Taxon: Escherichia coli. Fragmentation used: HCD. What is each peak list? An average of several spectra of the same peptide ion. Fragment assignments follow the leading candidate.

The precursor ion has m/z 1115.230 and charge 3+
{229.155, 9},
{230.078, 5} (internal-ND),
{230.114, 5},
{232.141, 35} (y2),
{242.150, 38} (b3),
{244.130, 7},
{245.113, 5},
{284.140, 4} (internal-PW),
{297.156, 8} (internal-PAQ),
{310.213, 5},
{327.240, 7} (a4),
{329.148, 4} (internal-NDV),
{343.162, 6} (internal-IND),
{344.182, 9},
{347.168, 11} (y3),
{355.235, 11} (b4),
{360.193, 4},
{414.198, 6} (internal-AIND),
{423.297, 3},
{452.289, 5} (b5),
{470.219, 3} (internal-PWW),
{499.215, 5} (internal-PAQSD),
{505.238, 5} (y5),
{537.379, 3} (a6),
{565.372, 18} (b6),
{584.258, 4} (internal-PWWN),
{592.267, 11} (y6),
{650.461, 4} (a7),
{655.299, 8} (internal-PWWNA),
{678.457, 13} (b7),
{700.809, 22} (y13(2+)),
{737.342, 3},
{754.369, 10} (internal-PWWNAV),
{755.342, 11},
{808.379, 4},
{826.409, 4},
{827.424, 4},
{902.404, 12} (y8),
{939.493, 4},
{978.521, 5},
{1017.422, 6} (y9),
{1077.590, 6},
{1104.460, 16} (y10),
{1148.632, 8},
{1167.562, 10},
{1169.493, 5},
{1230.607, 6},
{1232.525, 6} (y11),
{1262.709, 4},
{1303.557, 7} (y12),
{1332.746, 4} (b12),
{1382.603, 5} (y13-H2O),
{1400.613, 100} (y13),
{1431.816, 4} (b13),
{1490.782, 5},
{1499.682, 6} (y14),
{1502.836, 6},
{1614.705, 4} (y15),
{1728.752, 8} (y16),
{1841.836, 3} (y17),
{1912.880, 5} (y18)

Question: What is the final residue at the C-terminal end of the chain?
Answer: Arginine (R)

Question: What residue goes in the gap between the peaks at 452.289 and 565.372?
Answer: The observed gap, 113.083, agrees with the residue mass of leucine or isoleucine (L/I), 113.084.

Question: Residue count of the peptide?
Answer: Number of residues: 31.

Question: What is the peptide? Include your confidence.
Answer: GIALPILPWWNAVAINDVPAQSDFYSSAN[Deamidated]GR - 99%